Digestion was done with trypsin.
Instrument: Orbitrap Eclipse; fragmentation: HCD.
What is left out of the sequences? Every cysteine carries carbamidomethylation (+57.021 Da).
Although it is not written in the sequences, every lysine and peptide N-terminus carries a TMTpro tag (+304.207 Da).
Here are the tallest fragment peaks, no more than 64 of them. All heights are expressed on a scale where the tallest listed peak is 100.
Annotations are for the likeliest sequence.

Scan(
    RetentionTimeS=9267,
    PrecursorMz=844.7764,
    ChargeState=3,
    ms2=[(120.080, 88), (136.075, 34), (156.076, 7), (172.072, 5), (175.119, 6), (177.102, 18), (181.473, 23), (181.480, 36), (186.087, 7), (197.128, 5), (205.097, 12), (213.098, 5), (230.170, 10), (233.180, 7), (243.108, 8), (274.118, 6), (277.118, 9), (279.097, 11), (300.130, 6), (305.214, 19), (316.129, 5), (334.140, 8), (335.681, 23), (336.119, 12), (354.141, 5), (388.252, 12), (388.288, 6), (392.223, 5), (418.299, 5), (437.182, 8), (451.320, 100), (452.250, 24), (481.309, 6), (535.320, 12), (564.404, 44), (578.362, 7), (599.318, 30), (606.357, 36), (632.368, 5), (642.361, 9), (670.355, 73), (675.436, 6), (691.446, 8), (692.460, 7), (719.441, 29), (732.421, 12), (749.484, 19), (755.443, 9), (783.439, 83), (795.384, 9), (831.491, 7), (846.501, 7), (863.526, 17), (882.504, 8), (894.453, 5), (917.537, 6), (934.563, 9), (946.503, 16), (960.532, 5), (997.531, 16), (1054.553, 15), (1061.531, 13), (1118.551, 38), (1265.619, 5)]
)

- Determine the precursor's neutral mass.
  (m/z − 1.00728) × 3 = 2531.307 Da.

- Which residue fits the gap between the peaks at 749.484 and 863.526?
  The gap comes to 114.042. The residue that fits is asparagine (N), residue mass 114.043.

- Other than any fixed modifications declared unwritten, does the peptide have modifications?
  Yes, this peptide has oxidation on M1.

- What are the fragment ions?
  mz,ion
120.080,immonium F
136.075,immonium Y
172.072,internal NG
177.102,internal GF-CO
186.087,internal AN
205.097,internal GF
243.108,internal ANG
277.118,internal FE
279.097,internal YD
300.130,internal NGQ
305.214,intact tag
316.129,internal GFE-H2O
334.140,internal GFE
336.119,internal YDG
451.320,y1
452.250,b1
535.320,b2-CH4SO
564.404,y2
599.318,b2
606.357,b3-CH4SO
642.361,a3
670.355,b3
675.436,y3-NH3
692.460,y3
719.441,b4-CH4SO
749.484,y4
755.443,a4
783.439,b4
846.501,y5-NH3
863.526,y5
882.504,b5-CH4SO
917.537,y6-NH3
934.563,y6
946.503,b5
997.531,b6-CH4SO
1054.553,b7-CH4SO
1061.531,b6
1118.551,b7
1265.619,b8

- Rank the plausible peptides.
  M[Oxidation]FAIYDGFEGFANGQIK
Match probability: 99%
Alternative assignments: nothing close

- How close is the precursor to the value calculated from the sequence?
  The expected m/z is 844.7745, making the error +2.3 ppm.

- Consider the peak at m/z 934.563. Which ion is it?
  mz=934.563; ion=y6; description=the last 6 residues (ANGQIK), charge 1+